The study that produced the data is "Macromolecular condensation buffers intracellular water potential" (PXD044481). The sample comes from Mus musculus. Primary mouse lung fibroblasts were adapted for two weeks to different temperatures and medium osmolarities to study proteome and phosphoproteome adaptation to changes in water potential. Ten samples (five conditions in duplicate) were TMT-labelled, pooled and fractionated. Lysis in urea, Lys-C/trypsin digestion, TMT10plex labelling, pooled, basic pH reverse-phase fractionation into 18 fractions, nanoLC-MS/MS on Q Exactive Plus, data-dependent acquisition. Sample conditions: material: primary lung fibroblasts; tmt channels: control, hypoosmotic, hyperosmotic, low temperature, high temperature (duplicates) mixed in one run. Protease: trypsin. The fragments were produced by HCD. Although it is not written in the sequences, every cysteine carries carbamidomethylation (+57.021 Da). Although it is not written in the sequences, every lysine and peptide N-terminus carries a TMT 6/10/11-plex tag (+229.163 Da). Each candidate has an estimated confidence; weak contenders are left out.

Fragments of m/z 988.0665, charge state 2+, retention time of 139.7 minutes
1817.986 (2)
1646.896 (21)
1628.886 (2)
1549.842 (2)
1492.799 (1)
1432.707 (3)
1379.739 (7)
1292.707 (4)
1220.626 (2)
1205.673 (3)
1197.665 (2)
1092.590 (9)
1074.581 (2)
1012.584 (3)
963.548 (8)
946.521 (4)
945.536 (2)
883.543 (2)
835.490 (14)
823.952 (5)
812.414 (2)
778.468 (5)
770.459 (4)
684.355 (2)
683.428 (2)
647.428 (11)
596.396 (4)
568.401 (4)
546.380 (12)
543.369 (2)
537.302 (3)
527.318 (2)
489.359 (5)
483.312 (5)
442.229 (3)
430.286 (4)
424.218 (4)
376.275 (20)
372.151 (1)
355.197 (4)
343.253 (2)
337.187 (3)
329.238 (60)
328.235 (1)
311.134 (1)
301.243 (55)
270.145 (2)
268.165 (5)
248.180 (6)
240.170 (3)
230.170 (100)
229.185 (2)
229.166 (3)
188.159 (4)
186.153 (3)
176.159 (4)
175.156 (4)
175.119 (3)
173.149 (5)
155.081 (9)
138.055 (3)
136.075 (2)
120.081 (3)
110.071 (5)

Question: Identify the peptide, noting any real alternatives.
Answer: VPGISSIEQGMTGLK (confidence 99%)

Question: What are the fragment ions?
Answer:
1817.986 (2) [unassigned]
1646.896 (21) [y14]
1628.886 (2) [y14-H2O]
1549.842 (2) [y13]
1492.799 (1) [unassigned]
1432.707 (3) [unassigned]
1379.739 (7) [y11]
1292.707 (4) [y10]
1220.626 (2) [unassigned]
1205.673 (3) [y9]
1197.665 (2) [b10]
1092.590 (9) [y8]
1074.581 (2) [y8-H2O]
1012.584 (3) [b8]
963.548 (8) [y7]
946.521 (4) [y7-NH3]
945.536 (2) [y7-H2O]
883.543 (2) [b7]
835.490 (14) [y6]
823.952 (5) [y14 2+]
812.414 (2) [unassigned]
778.468 (5) [y5]
770.459 (4) [b6]
684.355 (2) [unassigned]
683.428 (2) [b5]
647.428 (11) [y4]
596.396 (4) [b4]
568.401 (4) [a4]
546.380 (12) [y3]
543.369 (2) [unassigned]
537.302 (3) [unassigned]
527.318 (2) [unassigned]
489.359 (5) [y2]
483.312 (5) [b3]
442.229 (3) [int PGISS]
430.286 (4) [unassigned]
424.218 (4) [unassigned]
376.275 (20) [y1]
372.151 (1) [unassigned]
355.197 (4) [int PGIS]
343.253 (2) [unassigned]
337.187 (3) [unassigned]
329.238 (60) [b1]
328.235 (1) [unassigned]
311.134 (1) [unassigned]
301.243 (55) [a1]
270.145 (2) [unassigned]
268.165 (5) [int PGI]
248.180 (6) [unassigned]
240.170 (3) [unassigned]
230.170 (100) [tag ion]
229.185 (2) [unassigned]
229.166 (3) [unassigned]
188.159 (4) [unassigned]
186.153 (3) [unassigned]
176.159 (4) [unassigned]
175.156 (4) [unassigned]
175.119 (3) [unassigned]
173.149 (5) [unassigned]
155.081 (9) [int PG]
138.055 (3) [unassigned]
136.075 (2) [unassigned]
120.081 (3) [unassigned]
110.071 (5) [unassigned]

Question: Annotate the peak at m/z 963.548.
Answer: The peak at m/z 963.548 is the ion y7, which here means the last 7 residues (QGMTGLK), charge 1+.